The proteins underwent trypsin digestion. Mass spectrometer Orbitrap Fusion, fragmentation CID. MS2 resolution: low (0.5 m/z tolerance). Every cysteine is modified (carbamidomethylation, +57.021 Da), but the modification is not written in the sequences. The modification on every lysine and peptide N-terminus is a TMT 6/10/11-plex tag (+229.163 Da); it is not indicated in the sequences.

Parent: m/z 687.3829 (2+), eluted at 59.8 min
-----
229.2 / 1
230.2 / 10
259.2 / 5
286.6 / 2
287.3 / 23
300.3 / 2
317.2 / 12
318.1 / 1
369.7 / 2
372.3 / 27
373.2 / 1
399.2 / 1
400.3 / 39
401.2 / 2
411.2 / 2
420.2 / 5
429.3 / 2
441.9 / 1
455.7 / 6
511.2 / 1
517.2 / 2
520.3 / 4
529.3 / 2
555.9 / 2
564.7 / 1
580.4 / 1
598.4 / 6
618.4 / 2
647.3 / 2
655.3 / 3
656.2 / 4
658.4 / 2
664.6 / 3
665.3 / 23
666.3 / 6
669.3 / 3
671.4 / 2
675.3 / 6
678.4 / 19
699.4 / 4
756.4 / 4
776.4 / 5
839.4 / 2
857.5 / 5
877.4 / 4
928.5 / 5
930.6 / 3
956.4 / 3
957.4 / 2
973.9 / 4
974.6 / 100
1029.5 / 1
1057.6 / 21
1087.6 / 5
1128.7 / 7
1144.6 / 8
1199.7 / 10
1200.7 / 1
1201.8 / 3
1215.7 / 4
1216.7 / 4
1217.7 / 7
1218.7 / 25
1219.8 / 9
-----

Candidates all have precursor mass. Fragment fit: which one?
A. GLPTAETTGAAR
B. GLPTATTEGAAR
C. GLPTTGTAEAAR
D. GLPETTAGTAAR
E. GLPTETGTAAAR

Option: C; peptide: GLPTTGTAEAAR. Matches among the b and y ions: 12 for A, 12 for B, 18 for C, 11 for D and 12 for E.

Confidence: 99%
Interpreted peaks: 317.2 = y3 | 675.3 = y7 | 776.4 = y8 | 877.4 = y9 | 974.6 = y10 | 1087.6 = y11 | 287.3 = b1 | 400.3 = b2 | 598.4 = b4 | 699.4 = b5 | 756.4 = b6 | 857.5 = b7 | 928.5 = b8 | 1057.6 = b9 | 1128.7 = b10 | 1199.7 = b11 | 658.4 = y7-NH3 | 259.2 = a1 | 372.3 = a2 | 678.4 = p-H2O^2 | 401.2 = b2 isotope | 1200.7 = b11 isotope